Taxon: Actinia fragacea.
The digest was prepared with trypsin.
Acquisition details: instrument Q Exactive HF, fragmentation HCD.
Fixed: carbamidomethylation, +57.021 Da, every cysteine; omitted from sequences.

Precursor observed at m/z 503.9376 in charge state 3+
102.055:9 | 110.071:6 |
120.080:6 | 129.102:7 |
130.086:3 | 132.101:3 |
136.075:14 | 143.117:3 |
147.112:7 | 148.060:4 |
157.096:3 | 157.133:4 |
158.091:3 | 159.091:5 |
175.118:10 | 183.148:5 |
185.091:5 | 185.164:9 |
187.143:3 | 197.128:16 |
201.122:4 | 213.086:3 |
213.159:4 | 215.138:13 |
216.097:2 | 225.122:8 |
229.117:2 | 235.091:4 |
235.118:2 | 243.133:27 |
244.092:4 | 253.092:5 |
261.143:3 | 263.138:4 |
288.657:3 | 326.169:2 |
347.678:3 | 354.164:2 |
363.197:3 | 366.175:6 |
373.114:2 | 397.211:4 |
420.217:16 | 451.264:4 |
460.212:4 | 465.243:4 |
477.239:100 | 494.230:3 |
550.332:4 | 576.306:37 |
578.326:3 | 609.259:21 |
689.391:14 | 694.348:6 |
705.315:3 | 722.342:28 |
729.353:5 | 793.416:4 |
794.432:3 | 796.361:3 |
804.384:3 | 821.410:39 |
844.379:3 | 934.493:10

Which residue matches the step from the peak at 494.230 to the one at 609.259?
The observed gap, 115.029, agrees with the residue mass of aspartate (D), 115.027.

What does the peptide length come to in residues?
14 amino acid residues.

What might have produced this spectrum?
NEIHDIVLVGGSTR (secure, 99%)

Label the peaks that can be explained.
175.118 -> y1; 363.197 -> y3; 420.217 -> y4; 477.239 -> y5; 576.306 -> y6; 288.657 -> y6^2; 689.391 -> y7; 244.092 -> b2; 494.230 -> b4; 609.259 -> b5; 722.342 -> b6; 821.410 -> b7; 934.493 -> b8; 158.091 -> y1-17; 460.212 -> y5-17; 705.315 -> b6-17; 804.384 -> b7-17; 216.097 -> a2; 694.348 -> a6; 793.416 -> a7; 129.102 -> int VG-28; 157.096 -> int VG; 185.164 -> int IV-28; 201.122 -> int DI-28; 213.159 -> int IV; 215.138 -> int EI-28; 225.122 -> int EI-18; 229.117 -> int DI; 243.133 -> int EI; 253.092 -> int HD; 366.175 -> int IHD; 465.243 -> int HDIV; 102.055 -> Imm-E; 110.071 -> Imm-H